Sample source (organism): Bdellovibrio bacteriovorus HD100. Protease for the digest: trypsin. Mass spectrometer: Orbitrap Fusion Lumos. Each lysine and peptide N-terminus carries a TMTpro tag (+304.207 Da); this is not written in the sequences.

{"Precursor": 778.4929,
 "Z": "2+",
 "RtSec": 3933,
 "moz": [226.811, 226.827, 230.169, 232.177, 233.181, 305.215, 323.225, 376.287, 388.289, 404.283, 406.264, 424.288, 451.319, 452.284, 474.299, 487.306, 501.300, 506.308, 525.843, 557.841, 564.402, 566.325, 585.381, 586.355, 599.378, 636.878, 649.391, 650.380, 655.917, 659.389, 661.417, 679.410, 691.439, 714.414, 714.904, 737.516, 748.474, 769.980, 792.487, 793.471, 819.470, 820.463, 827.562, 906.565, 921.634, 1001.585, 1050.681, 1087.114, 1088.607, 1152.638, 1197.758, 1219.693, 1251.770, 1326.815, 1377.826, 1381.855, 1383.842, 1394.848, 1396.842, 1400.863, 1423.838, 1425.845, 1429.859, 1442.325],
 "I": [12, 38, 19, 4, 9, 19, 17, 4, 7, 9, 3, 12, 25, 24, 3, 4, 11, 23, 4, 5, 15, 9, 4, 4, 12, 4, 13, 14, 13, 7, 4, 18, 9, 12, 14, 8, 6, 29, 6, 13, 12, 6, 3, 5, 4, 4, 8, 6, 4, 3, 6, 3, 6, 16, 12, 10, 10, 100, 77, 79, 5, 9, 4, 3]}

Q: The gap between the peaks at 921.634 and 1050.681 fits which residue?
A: The spacing comes out at 129.047. That corresponds to glutamate (E), residue mass 129.043.

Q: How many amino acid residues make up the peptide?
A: The peptide has 8 residues.

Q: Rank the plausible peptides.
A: KIAEFIAR
Certainty: 95%
Competing matches: none found

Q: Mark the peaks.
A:
ion	m/z
cleaved tag	305.215
y4	506.308
b4(2+)	525.843
b5(2+)	599.378
b6(2+)	655.917
b7(2+)	691.439
b1	737.516
precursor-17(2+)	769.980
y7	819.470
b3	921.634
b4	1050.681
b5	1197.758
b7	1381.855